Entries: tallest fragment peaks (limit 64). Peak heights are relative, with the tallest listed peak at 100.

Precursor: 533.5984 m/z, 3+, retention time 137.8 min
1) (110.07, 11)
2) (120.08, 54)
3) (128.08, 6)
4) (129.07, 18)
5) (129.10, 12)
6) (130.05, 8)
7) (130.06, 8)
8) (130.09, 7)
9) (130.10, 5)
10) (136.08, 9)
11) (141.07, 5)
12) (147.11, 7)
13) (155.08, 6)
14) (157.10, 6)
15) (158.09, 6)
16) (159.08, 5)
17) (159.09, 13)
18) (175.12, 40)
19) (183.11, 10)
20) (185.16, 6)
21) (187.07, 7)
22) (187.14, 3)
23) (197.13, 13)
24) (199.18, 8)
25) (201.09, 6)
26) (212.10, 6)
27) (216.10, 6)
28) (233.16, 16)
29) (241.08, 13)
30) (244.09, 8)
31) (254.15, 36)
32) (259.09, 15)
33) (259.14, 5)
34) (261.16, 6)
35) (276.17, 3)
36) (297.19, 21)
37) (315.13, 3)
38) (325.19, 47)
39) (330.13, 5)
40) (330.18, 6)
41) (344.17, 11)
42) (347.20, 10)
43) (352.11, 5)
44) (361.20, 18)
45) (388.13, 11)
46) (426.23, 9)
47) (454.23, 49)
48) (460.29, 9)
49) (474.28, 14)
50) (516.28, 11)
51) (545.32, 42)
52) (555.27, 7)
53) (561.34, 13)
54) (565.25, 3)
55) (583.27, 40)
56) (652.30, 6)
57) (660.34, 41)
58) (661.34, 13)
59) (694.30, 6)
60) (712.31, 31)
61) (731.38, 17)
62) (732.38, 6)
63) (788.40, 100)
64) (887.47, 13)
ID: [Delta:H(2)C(2)]-LGGAEEEVGADALWR
How sure: 90%
Other contenders: none in contention
Error: -0.2 ppm; Intensity explained: 71%; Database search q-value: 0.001; Taxon: Taeniopygia guttata; Precursor neutral mass: 1597.773 Da
Ion assignments:
mz,ion
175.12,y1
361.20,y2
474.28,y3
545.32,y4
660.34,y5
731.38,y6
788.40,y7
887.47,y8
197.13,b2
254.15,b3
325.19,b4
454.23,b5
583.27,b6
712.31,b7
158.09,y1-17
344.17,y2-17
694.30,b7-18
297.19,a4
426.23,a5
555.27,a6
129.07,int(GA)
129.10,int(VG-28)
157.10,int(VG)
159.08,int(AD-28)
187.07,int(AD)
201.09,int(AE)
241.08,int(EE-18)
244.09,int(GAD)
259.09,int(EE)
315.13,int(GGAE)
330.13,int(AEE)
388.13,int(EEE)
159.09,Imm-W

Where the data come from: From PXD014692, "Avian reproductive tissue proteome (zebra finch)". Sample source (organism): Taeniopygia guttata. The proteins underwent trypsin digestion. For these measurements the instrument was Q Exactive and fragmentation was done by HCD.